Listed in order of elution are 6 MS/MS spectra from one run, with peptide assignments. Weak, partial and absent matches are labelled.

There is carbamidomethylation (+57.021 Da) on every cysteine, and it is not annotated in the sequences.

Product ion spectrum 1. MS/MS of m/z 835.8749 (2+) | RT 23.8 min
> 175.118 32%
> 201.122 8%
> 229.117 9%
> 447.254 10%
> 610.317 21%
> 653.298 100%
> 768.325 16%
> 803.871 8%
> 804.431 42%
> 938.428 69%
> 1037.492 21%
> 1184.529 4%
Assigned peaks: y1 at 175.118 | y5 at 653.298 | y6 at 768.325 | y8 at 938.428 | y9 at 1037.492 | y10 at 1184.529 | b2 at 229.117 | a2 at 201.122
Leading candidate: VEEGAM[+15.9949]VGIDPEHDR isolated at M+1 (secure, 99%)
Share of listed intensity explained: 76%

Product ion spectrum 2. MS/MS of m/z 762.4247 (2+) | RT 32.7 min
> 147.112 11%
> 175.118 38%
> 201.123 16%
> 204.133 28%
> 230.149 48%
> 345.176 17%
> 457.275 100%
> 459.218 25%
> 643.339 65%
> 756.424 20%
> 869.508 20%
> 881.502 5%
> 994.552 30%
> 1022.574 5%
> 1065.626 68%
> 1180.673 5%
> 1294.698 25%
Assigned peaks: y1 at 147.112 | y2 at 204.133 | y5 at 457.275 | y7 at 643.339 | y8 at 756.424 | y9 at 869.508 | y11 at 1065.626 | y13 at 1294.698 | b2 at 230.149 | b3 at 345.176 | b4 at 459.218 | b8 at 881.502
Leading candidate: TKN[+0.9840]NPVLIGEPGVGK (probable, 95%)
Share of listed intensity explained: 82%

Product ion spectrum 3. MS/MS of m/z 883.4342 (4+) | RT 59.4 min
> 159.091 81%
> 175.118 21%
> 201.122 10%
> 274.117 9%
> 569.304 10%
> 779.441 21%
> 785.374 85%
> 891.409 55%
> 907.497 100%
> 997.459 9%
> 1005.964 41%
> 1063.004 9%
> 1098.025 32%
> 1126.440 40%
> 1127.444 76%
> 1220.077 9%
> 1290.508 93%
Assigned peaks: y1 at 175.118 | y13²⁺ at 785.374 | y15²⁺ at 891.409 | y17²⁺ at 1005.964 | y19²⁺ at 1098.025 | b5 at 569.304 | b7 at 779.441 | b8 at 907.497 | y17-NH3²⁺ at 997.459 | imm W at 159.091
Leading candidate: VDRPTPLQWN[+0.9840]QAIQTPDFRTESGFTQM[+15.9949]PPR (uncertain, 45%); else VDRPTPLQWNQAIQTPDFRTESGFTQM[+15.9949]PPR isolated at M+1 (outside chance, 25%); else VDRPTPLQWNQ[+0.9840]AIQTPDFRTESGFTQM[+15.9949]PPR (outside chance, 15%)
The extra dalton could be deamidation or an isotope peak.

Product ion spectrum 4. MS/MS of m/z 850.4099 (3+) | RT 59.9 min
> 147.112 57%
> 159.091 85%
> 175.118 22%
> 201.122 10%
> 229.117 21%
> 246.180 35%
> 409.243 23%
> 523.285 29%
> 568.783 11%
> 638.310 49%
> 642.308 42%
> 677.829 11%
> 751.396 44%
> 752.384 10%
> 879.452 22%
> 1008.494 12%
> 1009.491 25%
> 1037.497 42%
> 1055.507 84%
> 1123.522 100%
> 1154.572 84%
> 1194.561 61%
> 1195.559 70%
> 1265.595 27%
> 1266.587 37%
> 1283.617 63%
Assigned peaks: y1 at 147.112 | y2 at 246.180 | y3 at 409.243 | y4 at 523.285 | y5 at 638.310 | y6 at 751.396 | y7 at 879.452 | y8 at 1008.494 | y9 at 1123.522 | y10 at 1194.561 | y11 at 1265.595 | b10 at 1055.507 | b11 at 1154.572 | b12 at 1283.617 | b12²⁺ at 642.308 | b13²⁺ at 677.829 | b10-H2O at 1037.497 | b11-H2O²⁺ at 568.783 | b12-NH3 at 1266.587 | internal TV at 201.122 | internal VE at 229.117 | imm W at 159.091 | y8 isotope at 1009.491 | y10 isotope at 1195.559
Leading candidate: GMWGPRPTATVEAAN[+0.9840]EQLDNYVK isolated at M+1 (probable, 90%)
Share of listed intensity explained: 97%

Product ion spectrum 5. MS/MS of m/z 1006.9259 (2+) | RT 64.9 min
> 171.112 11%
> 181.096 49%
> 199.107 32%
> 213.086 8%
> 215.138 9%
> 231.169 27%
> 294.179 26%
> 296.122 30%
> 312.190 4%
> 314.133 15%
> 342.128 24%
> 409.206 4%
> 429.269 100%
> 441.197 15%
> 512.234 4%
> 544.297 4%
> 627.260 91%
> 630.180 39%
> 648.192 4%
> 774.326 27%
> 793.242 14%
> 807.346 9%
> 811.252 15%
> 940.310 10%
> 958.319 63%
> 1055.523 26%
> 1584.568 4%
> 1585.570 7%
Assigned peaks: y2 at 231.169 | y4 at 429.269 | y5 at 544.297 | y10 at 1055.523 | b6 at 648.192 | b7 at 811.252 | b8 at 958.319 | b14 at 1584.568 | b6-H2O at 630.180 | b7-H2O at 793.242 | b8-H2O at 940.310 | internal VA at 171.112 | internal PT-H2O at 181.096 | internal PT at 199.107 | internal PN[+0.9840] at 213.086 | internal TL at 215.138 | internal PTL-H2O at 294.179 | internal DPT-H2O at 296.122 | internal PTL at 312.190 | internal DPT at 314.133 | internal PN[+0.9840]Q[+0.9840] at 342.128 | internal PN[+0.9840]Q[+0.9840]V at 441.197 | internal PN[+0.9840]Q[+0.9840]VA at 512.234 | internal PN[+0.9840]Q[+0.9840]VAD at 627.260
Leading candidate: EGGCEDYFPN[+0.9840]Q[+0.9840]VADPTLV (probable, 85%); else another sequence or form (outside chance, 15%)
Share of listed intensity explained: 93%

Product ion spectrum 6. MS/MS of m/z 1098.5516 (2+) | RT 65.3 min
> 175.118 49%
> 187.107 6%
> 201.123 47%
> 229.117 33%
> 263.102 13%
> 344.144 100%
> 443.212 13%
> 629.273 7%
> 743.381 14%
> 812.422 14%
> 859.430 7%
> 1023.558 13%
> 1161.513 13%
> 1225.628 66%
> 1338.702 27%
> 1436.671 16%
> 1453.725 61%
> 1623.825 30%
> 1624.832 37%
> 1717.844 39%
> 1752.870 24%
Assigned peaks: y1 at 175.118 | y8 at 1023.558 | y11 at 1338.702 | y12 at 1453.725 | y14 at 1623.825 | y14²⁺ at 812.422 | y15 at 1752.870 | b2 at 229.117 | b3 at 344.144 | b4 at 443.212 | b6 at 629.273 | a2 at 201.123 | y14 isotope at 1624.832
Leading candidate: DIDVEGLDISDEHLEQVLR isolated at M+1 (secure, 99%)
Share of listed intensity explained: 72%

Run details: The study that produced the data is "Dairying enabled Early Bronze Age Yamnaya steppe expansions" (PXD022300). Recorded for this sample: organism: Homo sapiens; material: dental calculus (ancient). For digestion, trypsin was used. The experiment used Q Exactive HF as its mass spectrometer.